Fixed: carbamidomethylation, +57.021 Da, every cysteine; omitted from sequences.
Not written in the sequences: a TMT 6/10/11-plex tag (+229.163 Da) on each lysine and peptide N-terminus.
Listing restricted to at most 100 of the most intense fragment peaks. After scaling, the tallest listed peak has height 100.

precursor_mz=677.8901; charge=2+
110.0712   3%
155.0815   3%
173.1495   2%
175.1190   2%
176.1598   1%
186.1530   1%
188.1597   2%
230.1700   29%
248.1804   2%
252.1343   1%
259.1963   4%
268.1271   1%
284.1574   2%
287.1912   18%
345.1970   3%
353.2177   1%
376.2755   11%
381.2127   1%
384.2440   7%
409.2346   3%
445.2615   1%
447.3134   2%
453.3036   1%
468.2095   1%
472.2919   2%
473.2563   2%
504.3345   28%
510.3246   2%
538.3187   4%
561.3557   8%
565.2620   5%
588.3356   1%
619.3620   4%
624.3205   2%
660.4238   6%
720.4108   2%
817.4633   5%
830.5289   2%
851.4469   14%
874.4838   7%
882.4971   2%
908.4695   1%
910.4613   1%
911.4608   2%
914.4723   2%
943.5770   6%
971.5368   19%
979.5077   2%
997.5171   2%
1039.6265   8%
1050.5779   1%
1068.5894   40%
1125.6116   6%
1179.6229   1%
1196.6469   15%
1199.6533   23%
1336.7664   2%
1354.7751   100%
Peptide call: GPPGPTDGAK, 99%
Modifications: only the fixed ones
Calculated mass: 1353.7658 Da
Precursor error: -0.1 ppm
Explained intensity: 73%
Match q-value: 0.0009
Protein match: Transforming acidic coiled-coil-containing protein 2 (TACC2, O95359)
Position in protein: 545-554
Order not shown by the fragments: none
Peaks accounted for:
mz,ion
1354.78,parent
1068.59,y9
230.17,intact tag
504.33,y3
971.54,y8
287.19,b1
851.45,b7
376.28,y1
874.48,y7
384.24,b2
817.46,y6
565.26,int PPGPTD
619.36,y4
259.20,a1
538.32,b4
409.23,y6²⁺
155.08,int PG
447.31,y2
720.41,y5
979.51,b9
510.32,a4
1050.58,y9-H2O
468.21,int PGPTD
252.13,int PPG
453.30,a3
908.47,b8

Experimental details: The sample under study is from Homo sapiens. Recorded for this sample: material: esophageal biopsy; multiplexed: Barrett's esophagus, paired adjacent normal and non-Barrett's control biopsies. Peptides were produced with trypsin as the protease. The data come from Q Exactive HF-X. The peak lists were processed by MaxQuant, which moves fragments of known charge to their 1+ m/z.